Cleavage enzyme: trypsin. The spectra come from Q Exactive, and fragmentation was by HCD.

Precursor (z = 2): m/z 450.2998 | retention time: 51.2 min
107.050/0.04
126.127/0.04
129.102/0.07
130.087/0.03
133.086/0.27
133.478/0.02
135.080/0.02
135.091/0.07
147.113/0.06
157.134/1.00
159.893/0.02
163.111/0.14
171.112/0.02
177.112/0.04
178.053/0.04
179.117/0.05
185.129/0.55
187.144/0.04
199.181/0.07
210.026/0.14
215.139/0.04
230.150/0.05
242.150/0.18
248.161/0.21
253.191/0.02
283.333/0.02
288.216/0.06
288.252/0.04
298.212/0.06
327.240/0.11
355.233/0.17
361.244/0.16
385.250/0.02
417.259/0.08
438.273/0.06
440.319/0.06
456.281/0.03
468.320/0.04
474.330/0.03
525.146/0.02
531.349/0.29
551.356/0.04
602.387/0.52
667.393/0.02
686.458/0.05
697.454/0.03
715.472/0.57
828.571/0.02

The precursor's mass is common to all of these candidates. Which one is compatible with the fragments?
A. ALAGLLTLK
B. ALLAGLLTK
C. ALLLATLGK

(B)

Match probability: 99%
Ion assignments:
y1	147.11
y2	248.16
y3	361.24
y4	474.33
y5	531.35
y6	602.39
y7	715.47
b2	185.13
b3	298.21
y1-H2O	129.10
y1-NH3	130.09
y2-H2O	230.15
y7-H2O	697.45
a2	157.13
internal GL	171.11
internal LT-CO	187.14
internal LT	215.14
internal LAG	242.15
internal LLAG	355.23